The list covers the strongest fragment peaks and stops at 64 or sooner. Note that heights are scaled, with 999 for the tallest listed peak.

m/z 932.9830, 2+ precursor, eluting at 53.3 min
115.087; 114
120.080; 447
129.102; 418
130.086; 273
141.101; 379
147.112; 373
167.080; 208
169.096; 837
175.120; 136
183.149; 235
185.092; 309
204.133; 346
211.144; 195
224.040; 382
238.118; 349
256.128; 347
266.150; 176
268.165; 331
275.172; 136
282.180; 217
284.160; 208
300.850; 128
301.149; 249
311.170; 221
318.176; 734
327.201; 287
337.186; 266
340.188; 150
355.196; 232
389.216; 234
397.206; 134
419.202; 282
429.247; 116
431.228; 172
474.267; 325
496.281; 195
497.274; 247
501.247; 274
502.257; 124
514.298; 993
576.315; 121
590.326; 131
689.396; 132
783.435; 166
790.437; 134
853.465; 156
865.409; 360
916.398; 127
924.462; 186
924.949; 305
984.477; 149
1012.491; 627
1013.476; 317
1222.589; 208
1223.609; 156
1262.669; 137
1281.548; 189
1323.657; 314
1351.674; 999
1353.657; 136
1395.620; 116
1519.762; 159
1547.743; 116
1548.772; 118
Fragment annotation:
- b11, 1351.67
- y5, 514.30
- y3, 318.18
- b8, 1012.49
- F immonium, 120.08
- y1-H2O, 129.10
- y1, 147.11
- b7, 865.41
- y2, 204.13
- b3, 419.20
- y1-NH3, 130.09
- y3-NH3, 301.15
- y5-NH3, 497.27
- internal PVN, 311.17
- precursor-NH3^2, 924.46
- y8, 853.47
- internal PLE, 340.19
Top hit: RFDFLGEFPLEPVNGK (confidence 0.90)
Molecular formula: C88H129N21O24 | Calculated mass: 1863.9519 Da | Precursor mass error: -0.3 ppm | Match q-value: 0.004 | Observed mass: 1863.951 Da

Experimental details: The digestion used trypsin. Instrument used: Q Exactive HF.